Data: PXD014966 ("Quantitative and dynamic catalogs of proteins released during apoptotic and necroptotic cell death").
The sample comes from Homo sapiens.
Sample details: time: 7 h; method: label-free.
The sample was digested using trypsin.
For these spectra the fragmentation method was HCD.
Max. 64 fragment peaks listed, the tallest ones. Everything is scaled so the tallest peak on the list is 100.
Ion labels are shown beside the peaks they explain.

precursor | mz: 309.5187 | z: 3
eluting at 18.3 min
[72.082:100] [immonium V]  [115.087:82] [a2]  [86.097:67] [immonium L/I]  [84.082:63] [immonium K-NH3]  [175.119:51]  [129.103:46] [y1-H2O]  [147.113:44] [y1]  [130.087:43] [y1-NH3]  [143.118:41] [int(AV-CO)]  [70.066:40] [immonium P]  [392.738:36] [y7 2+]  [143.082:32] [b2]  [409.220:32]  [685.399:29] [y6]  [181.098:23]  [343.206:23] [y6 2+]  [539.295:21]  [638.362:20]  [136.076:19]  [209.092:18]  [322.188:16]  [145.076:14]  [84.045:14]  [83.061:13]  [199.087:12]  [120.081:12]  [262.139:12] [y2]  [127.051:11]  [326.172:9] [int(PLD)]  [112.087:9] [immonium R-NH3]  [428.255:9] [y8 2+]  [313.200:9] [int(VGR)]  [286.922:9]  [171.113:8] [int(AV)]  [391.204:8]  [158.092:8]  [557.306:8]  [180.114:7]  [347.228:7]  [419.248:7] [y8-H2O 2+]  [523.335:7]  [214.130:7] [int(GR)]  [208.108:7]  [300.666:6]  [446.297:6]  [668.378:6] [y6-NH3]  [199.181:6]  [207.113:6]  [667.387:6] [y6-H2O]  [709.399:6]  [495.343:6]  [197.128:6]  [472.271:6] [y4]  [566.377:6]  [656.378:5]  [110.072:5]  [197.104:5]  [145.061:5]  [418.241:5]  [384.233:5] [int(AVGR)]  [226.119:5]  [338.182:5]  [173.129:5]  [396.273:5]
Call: AAVGRPLDK (confidence 99%)
PTMs: none
Formula: C40H71N13O12
Calculated mass: 925.5345 Da
Error: -0.3 ppm
Share of listed intensity explained: 63%
Backbone bonds with an ion: 6 of 8
Organism: Homo sapiens
Neutral mass: 925.534 Da